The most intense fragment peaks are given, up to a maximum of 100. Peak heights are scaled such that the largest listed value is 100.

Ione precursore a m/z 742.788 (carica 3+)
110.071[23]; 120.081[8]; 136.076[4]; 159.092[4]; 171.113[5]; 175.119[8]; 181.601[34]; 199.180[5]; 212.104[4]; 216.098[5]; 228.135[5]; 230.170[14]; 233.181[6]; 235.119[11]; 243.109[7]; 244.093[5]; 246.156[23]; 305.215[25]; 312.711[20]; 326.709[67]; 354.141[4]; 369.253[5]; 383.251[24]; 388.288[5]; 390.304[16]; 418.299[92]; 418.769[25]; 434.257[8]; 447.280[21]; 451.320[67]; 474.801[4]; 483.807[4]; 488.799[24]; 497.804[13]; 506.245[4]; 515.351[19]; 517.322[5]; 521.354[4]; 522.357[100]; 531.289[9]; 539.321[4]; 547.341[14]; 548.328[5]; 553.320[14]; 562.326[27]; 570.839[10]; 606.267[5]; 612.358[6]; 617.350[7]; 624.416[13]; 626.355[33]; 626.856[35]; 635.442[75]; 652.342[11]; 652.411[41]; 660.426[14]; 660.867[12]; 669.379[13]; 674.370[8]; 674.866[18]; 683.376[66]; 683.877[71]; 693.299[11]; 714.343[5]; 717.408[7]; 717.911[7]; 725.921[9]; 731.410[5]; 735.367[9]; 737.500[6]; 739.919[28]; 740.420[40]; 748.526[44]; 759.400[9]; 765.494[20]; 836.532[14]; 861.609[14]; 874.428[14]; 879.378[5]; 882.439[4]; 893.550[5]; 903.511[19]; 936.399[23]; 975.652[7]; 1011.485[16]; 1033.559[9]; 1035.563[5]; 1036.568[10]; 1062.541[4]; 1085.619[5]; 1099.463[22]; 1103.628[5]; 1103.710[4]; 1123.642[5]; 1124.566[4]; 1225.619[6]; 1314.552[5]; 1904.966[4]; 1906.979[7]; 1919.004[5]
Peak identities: 451.320 is y(1) +K(tmtpro); 522.357 is y(2) +A; 635.442 is y(3) +L; 748.526 is y(4) +L; 861.609 is y(5) +L; 975.652 is y(6) +N; 1103.710 is y(7) +Q; 418.299 is b(1) +(tmtpro)-L; 515.351 is b(2) +P; 652.411 is b(3) +H; 326.709 is b(3)^2; 765.494 is b(4) +L; 383.251 is b(4)^2; 836.532 is b(5) +A; 418.769 is b(5)^2; 893.550 is b(6) +G; 447.280 is b(6)^2; 497.804 is b(7)^2 +T; 1123.642 is b(8) +E; 562.326 is b(8)^2; 626.355 is b(9)^2 +Q; 683.376 is b(10)^2 +N; 739.919 is b(11)^2 +L; 488.799 is b(7)-18^2; 553.320 is b(8)-18^2; 617.350 is b(9)-18^2; 674.370 is b(10)-18^2; 674.866 is b(10)-17^2; 731.410 is b(11)-17^2; 390.304 is a(1); 624.416 is a(3); 737.500 is a(4); 228.135 is internal-NL; 235.119 is internal-PH; 243.109 is internal-QN; 110.071 is immonium H; 305.215 is cleaved tag; 626.856 is b(9)^2+i; 683.877 is b(10)^2+i; 740.420 is b(11)^2+i
Proposed peptide: (tmtpro)-LPHLAGTEQNLLLAK(tmtpro) (99%)
Modified residues: a TMTpro tag on the N-terminus and a TMTpro tag on K15
Elemental formula: C89[13C]14H174N22[15N]4O27
Backbone bonds with an ion: 14 of 14
Protein: N-acetylated-alpha-linked acidic dipeptidase 2 (Naalad2, Q9CZR2)
Measured neutral mass: 2225.342 Da
Order taken from the database: none

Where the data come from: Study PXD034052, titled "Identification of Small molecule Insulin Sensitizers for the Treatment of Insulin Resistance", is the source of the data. Species of origin: Mus musculus. Experimental condition: multiplex: pooled TMTpro-16plex channels of mixed experimental conditions. Enzyme used for proteolysis: trypsin. Fragmentation by HCD; spectra measured on Orbitrap Eclipse.